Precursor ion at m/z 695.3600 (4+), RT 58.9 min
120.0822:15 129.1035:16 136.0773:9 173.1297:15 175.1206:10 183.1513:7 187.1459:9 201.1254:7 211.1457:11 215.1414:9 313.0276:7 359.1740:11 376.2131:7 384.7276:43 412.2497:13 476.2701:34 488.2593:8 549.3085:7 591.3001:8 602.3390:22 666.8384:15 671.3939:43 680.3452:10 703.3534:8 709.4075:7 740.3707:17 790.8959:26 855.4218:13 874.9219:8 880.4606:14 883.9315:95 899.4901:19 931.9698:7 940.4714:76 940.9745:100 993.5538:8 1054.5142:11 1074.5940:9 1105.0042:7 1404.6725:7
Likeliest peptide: IAKPFNPMLGETFELDRLDDMGLR (near certain, 99%)
Modified residues: none
Chemical formula: C123H196N32O37S2
Precursor mass error: +8.2 ppm
Share of listed intensity explained: 75%
Backbone bonds with an ion: 12 of 23
Protein: Oxysterol-binding protein 2 (OSBP2, Q969R2)
Position in protein: 595-618
Species: Homo sapiens
Assigned peaks: y1+ 175.1206; y4+ 476.2701; y5+ 591.3001; y8++ 488.2593; y11++ 666.8384; y12++ 740.3707; y13++ 790.8959; y14++ 855.4218; y15++ 883.9315; y16++ 940.4714; y18++ 1054.5142; y18+++ 703.3534; b6+ 671.3939; b7++ 384.7276; b8+ 899.4901; y15-H2O++ 874.9219; y16-NH3++ 931.9698; b7-NH3++ 376.2131; int(PFN) 359.1740; immonium F 120.0822; y16++ iso1 940.9745

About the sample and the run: The sample is from Homo sapiens. The peptides come from proteins digested with trypsin. Fragmentation type: HCD.